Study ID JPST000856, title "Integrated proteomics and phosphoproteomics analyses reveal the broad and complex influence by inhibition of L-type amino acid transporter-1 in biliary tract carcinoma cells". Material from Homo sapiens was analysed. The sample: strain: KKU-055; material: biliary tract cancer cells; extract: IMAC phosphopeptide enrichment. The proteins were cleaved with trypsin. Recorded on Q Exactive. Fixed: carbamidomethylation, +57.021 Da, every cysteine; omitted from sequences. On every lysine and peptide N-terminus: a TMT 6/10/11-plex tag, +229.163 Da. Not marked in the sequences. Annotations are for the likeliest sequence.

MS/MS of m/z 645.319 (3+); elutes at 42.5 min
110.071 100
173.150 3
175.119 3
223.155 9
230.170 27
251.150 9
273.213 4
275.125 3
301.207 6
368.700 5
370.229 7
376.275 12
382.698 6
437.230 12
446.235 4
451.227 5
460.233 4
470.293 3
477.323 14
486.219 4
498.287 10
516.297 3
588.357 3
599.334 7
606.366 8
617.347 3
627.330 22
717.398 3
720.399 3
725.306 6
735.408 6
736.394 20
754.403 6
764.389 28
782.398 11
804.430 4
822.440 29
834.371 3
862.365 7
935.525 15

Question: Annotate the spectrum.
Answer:
376.275 → y(1)
477.323 → y(2)
606.366 → y(3)
735.408 → y(4)
822.440 → y(5)
935.525 → y(6)
301.207 → b(1)
725.306 → b(4)
862.365 → b(5)
588.357 → y(3)-H2O
717.398 → y(4)-H2O
804.430 → y(5)-H2O
370.229 → b(2)-H3PO4
498.287 → b(3)-H3PO4
627.330 → b(4)-H3PO4
764.389 → b(5)-H3PO4
382.698 → b(5)-H3PO4++
451.227 → b(6)-H3PO4++
273.213 → a(1)
834.371 → a(5)
223.155 → int HL-CO
251.150 → int HL
275.125 → int HH
110.071 → H immonium
230.170 → intact tag

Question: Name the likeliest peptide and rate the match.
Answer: AS(ph)QEHHLSEETK (99%)

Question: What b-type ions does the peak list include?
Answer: b1, b4 and b5.

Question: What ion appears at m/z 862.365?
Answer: Ion: b(5). m/z: 862.365. Corresponds to the first 5 residues (ASQEH), charge 1+.